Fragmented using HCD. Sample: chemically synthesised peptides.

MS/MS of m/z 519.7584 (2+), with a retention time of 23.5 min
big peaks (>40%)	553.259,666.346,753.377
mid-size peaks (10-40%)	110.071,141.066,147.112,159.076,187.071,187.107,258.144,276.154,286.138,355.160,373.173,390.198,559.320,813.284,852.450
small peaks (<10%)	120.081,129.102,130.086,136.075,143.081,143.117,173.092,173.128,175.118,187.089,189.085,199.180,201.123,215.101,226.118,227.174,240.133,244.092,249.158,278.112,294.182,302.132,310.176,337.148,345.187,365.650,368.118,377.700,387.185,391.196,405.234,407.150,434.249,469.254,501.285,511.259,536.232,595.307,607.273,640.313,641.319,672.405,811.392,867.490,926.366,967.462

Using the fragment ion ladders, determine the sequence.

Converting the precursor at m/z 519.7584 (2+) to neutral mass gives 1037.502 Da.

The y ions, taken from the C-terminus, build up from water plus a proton (19.018):
y1 147.112: +128.094 = K
y2 276.154: +129.042 = E
y3 390.198: +114.044 = N
y4 553.259: +163.061 = Y
y5 666.346: +113.087 = L/I
y6 753.377: +87.031 = S
y7 852.450: +99.073 = V
y8 967.462: +115.012 = D
From the final y ion to the full peptide (MH+): 71.05 = A

b ladder as read from the N-terminus, with a proton (1.007) as the base:
b 187.071: +186.064 = a gap that may be W, or A + D, or E + G (this step gives no order)
b 286.138: +99.067 = V
b 373.173: +87.035 = S

The match is ADVSLYNEK (calculated mass 1037.503 Da). The steps do not tell L from I, so the letters chosen there are not shown by the ladders.

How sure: 99%
Annotated peaks: 147.112 y1; 276.154 y2; 390.198 y3; 553.259 y4; 666.346 y5; 753.377 y6; 852.450 y7; 967.462 y8; 187.071 b2; 286.138 b3; 373.173 b4; 129.102 y1-H2O; 130.086 y1-NH3; 536.232 y4-NH3; 355.160 b4-H2O; 159.076 a2; 258.144 a3; 173.128 SL-CO internal; 187.107 VS internal; 201.123 SL internal; 215.101 DV internal; 244.092 NE internal; 278.112 YN internal; 302.132 DVS internal; 391.196 LYN internal; 136.075 imm. Y